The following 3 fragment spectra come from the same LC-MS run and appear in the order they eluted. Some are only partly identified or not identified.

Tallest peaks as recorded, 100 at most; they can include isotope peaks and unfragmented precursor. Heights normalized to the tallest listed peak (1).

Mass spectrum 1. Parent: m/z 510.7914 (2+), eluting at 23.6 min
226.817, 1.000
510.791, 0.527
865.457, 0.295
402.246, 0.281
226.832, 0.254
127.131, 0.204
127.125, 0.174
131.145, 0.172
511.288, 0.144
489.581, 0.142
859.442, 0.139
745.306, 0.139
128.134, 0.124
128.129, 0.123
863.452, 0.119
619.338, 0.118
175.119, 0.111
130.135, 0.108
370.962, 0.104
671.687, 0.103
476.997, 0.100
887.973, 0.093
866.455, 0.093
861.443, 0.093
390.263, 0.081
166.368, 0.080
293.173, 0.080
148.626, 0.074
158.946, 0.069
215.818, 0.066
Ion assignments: none
Candidate: unidentified

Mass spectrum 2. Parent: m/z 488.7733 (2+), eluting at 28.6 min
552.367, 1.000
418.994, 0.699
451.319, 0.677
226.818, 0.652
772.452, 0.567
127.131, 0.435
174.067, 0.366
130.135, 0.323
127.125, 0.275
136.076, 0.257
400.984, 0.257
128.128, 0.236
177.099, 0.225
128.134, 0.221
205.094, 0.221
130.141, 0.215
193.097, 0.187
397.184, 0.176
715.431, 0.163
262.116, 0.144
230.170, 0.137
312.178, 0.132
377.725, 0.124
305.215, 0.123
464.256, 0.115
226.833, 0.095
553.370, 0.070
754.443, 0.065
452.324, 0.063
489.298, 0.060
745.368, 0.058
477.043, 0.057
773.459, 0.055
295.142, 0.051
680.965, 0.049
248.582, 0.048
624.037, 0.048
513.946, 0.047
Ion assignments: none
Candidate: unassigned

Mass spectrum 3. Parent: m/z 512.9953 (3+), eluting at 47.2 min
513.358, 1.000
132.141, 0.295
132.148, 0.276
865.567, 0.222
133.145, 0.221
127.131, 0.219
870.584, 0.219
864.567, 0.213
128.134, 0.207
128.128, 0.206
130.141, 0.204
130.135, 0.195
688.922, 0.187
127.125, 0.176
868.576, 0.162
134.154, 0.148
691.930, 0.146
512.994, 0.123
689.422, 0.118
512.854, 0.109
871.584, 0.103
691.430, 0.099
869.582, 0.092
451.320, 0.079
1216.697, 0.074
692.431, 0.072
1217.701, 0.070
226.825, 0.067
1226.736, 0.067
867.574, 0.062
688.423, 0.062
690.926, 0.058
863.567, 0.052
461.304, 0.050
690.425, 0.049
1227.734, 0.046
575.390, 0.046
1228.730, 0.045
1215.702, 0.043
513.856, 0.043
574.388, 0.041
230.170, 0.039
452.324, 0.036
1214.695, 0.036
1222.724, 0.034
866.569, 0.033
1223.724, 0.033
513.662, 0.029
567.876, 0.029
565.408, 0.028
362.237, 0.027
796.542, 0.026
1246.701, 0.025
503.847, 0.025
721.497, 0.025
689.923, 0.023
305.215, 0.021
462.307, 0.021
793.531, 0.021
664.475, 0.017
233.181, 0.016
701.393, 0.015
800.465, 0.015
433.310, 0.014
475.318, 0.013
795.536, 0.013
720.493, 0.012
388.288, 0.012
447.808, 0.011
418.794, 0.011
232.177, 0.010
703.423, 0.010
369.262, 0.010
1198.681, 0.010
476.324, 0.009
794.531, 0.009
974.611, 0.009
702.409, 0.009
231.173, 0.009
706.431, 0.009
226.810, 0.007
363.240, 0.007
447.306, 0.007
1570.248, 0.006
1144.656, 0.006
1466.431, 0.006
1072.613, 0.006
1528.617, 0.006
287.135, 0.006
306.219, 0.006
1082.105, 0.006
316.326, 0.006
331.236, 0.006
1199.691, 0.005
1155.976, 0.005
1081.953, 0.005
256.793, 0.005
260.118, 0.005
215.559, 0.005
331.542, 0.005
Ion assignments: 701.393 y6 | 800.465 y7 +V | 369.262 b1²⁺ +[+304.2071]-K[+304.2071] | 418.794 b2²⁺ +V | 447.306 b3²⁺ +G | 503.847 b4²⁺ +I | 567.876 b5²⁺ +Q | 287.135 y2-NH3 | 512.994 p³⁺ | 305.215 whole tag | 127.125 reporter ion | 127.131 reporter ion | 128.128 reporter ion | 128.134 reporter ion | 130.135 reporter ion | 130.141 reporter ion | 132.141 reporter ion | 132.148 reporter ion | 133.145 reporter ion | 134.154 reporter ion | 306.219 whole tag+i
Candidate: [+304.2071]-K[+304.2071]VGIQVER
Est. probability: 0.70
Also possible: another sequence or form, probability 0.30

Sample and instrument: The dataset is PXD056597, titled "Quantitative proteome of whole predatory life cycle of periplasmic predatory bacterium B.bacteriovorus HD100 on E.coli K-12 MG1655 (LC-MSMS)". The analysed material came from Bdellovibrio bacteriovorus HD100. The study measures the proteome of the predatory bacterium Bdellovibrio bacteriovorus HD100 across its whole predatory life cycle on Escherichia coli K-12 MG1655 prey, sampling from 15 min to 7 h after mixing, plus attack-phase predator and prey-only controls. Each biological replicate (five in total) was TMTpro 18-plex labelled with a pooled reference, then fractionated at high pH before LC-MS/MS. Recorded for this sample: strain: HD100 and K-12 MG1655; material: cell pellet; genotype: wild type; medium: Ca/HEPES buffer. The enzyme used for digestion was trypsin. Spectra were acquired on Orbitrap Fusion Lumos.